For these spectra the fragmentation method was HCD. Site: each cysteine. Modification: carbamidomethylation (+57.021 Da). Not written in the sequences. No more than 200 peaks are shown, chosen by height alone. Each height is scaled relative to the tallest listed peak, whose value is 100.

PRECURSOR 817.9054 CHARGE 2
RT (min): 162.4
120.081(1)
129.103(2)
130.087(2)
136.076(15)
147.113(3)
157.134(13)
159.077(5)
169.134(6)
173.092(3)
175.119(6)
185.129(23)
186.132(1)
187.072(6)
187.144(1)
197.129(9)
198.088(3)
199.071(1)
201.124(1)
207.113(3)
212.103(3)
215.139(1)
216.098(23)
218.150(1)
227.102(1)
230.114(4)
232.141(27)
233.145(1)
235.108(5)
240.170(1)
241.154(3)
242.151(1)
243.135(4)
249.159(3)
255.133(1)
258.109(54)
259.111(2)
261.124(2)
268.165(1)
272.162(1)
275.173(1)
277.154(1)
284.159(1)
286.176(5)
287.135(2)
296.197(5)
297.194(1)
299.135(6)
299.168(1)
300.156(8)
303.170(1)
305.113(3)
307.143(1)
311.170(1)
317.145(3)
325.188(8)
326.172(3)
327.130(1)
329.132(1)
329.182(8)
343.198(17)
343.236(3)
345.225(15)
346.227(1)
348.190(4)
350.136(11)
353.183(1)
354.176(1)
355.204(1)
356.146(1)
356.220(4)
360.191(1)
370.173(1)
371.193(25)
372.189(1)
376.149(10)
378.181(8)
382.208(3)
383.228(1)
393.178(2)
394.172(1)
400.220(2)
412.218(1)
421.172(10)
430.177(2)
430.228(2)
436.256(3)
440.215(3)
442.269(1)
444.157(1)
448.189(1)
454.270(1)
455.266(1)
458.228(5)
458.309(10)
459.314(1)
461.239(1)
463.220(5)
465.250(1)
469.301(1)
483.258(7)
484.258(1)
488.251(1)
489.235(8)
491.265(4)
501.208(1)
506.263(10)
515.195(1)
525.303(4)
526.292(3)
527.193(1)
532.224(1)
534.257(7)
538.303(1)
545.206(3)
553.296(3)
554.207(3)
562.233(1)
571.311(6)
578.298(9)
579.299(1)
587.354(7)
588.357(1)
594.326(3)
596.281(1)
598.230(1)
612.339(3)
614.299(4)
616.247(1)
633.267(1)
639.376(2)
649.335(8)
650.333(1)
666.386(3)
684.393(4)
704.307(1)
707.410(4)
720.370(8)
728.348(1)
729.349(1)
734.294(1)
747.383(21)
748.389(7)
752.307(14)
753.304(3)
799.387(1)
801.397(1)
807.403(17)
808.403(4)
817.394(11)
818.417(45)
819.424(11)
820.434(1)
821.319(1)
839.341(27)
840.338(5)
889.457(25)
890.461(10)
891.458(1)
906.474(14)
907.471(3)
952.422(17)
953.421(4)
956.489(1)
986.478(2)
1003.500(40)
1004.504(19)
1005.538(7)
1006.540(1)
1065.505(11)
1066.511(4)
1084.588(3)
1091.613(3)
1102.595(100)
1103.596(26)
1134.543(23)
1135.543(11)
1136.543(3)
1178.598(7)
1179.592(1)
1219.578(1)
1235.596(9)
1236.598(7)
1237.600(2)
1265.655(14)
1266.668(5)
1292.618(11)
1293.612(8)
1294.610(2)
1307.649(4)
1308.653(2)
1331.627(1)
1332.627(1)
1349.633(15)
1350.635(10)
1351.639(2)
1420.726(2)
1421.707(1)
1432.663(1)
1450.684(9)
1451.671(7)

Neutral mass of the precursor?
The expression (m/z − 1.00728) × 2 evaluates to 1633.796 Da.

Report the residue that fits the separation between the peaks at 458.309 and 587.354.
Here the gap is 129.045, a match for glutamate (E) with its residue mass of 129.043.

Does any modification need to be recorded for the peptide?
Nope.

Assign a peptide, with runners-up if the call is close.
1. LATGGTMNAACELLGR - 0.99

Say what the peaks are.
1003.500: y9
232.141: y2
889.457: y8
216.098: TGG internal
1134.543: y10
185.129: b2
747.383: y6
1004.504: y9 13C
343.198: b4
345.225: y3
1349.633: y13
157.134: a2
1292.618: y12
1135.543: y10 13C
458.309: y4
890.461: y8 13C
1350.635: y13 13C
1235.596: y11
1450.684: y14
1293.612: y12 13C
325.188: b4-H2O
1236.598: y11 13C
483.258: b6-H2O
748.389: y6 13C
587.354: y5
175.119: y1
286.176: b3
356.220: ELL internal
614.299: b7-H2O
230.114: ATG internal
317.145: TGGT internal
1136.543: y10 13C2
382.208: b5-H2O
198.088: TGG-H2O internal
212.103: ATG-H2O internal
1237.600: y11 13C2
400.220: b5
1351.639: y13 13C2
287.135: ATGG internal
986.478: y9-NH3
1294.610: y12 13C2
186.132: b2 13C
891.458: y8 13C2
728.348: b8-H2O
268.165: b3-H2O
233.145: y2 13C
729.349: b8-H2O 13C
1332.627: y13-H2O 13C
346.227: y3 13C
1432.663: y14-H2O
588.357: y5 13C
801.397: y7-NH3
1331.627: y13-H2O
459.314: y4 13C
484.258: b6-H2O 13C

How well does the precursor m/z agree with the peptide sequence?
Calculated m/z 817.9031 implies an error of +2.8 ppm.

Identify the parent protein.
Adenine phosphoribosyltransferase (APRT, P07741), residues 130 to 145.

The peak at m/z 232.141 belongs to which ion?
m/z 232.141 is assigned as y2, that is, the last 2 residues (GR), charge 1+.